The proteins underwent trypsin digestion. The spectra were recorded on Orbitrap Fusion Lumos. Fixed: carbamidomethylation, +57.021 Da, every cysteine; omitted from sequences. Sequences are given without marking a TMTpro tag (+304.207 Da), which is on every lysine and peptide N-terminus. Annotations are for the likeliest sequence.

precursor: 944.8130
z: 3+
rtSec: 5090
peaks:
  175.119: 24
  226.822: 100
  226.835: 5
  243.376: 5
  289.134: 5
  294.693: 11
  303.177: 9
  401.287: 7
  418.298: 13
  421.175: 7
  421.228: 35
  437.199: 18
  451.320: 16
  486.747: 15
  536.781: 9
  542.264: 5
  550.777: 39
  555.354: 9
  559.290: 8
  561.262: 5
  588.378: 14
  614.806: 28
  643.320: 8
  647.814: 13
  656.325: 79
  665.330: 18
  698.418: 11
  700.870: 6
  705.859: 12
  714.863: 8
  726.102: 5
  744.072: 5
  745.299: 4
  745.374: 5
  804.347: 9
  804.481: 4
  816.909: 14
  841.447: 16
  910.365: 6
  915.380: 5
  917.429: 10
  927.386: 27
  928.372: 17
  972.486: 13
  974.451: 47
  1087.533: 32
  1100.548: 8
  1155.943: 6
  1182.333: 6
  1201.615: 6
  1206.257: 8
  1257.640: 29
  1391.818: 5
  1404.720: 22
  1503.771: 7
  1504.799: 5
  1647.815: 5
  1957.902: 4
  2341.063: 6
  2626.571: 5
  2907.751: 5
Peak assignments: 175.119 y(1) +R | 303.177 y(2) +Q | 561.262 y(4) +EE | 804.347 y(6) +NE | 917.429 y(7) +I | 974.451 y(8) +G | 1087.533 y(9) +L | 1257.640 y(11) +GI | 1404.720 y(12) +F | 1503.771 y(13) +V | 418.298 b(1) +I | 555.354 b(2) +H | 841.447 b(5) +NGD | 421.228 b(5)^2 | 972.486 b(6) +M | 486.747 b(6)^2 | 1100.548 b(7) +Q | 550.777 b(7)^2 | 614.806 b(8)^2 +Q | 665.330 b(9)^2 +T | 714.863 b(10)^2 +V | 816.909 b(12)^2 +FG | 542.264 b(7)-NH3^2 | 656.325 b(9)-H2O^2 | 705.859 b(10)-H2O^2
Peptide call: IHNGDMQQTVFGILGINEEEQR (99%)
Mods: only the fixed ones
Formula: C115[13C]7H195N33[15N]2O40S
Calculated mass: 2831.4197 Da
Share of listed intensity explained: 57%
Cleavages seen: 17 of 21
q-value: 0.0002
Residues whose order the peaks leave open: N3-D5, N17-E18